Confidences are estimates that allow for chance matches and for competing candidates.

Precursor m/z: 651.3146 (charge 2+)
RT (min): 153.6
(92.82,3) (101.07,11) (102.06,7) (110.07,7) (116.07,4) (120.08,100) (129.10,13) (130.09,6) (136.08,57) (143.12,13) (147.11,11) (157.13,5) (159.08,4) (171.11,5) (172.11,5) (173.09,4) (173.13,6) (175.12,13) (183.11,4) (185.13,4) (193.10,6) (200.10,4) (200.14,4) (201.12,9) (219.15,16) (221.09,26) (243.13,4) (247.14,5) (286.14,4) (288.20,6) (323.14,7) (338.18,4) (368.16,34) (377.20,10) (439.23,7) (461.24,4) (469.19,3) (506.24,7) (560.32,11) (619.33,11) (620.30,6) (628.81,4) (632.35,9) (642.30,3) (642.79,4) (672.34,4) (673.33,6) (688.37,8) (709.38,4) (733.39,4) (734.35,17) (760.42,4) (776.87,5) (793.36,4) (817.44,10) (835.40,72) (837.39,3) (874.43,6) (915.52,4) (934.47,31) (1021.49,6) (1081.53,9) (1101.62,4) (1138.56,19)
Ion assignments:
102.06: Imm-E
120.08: Imm-F
129.10: y1-H2O+
130.09: y1-NH3+
136.08: Imm-Y
147.11: y1+
173.13: int(VT-CO)
183.11: int(VT-H2O)
193.10: a2+
201.12: int(VT)
219.15: int(FV-CO)
221.09: b2+
243.13: int(IE)
247.14: int(FV)
368.16: b3+
377.20: y3+
506.24: y4+
619.33: y5+
734.35: y6+
835.40: y7+
934.47: y8+
1081.53: y9+
1138.56: y10+
Candidate: YGFVTDIETEK - 0.99
Mods: none
Chemical formula: C59H88N12O21
Precursor mass error: -3.1 ppm
Matched intensity: 68%
Bonds covered: 9 of 10
Order not fixed by the main ion series: T9-E10

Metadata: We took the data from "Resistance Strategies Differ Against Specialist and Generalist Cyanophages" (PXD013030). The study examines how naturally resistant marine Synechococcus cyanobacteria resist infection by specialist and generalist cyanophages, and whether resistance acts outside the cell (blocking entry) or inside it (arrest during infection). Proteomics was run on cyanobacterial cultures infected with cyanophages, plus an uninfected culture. Conditions of this sample: organism: Synechococcus; treatment: cyanophage infection. The protease used was trypsin. MS2 spectra: HCD, acquired on Q Exactive.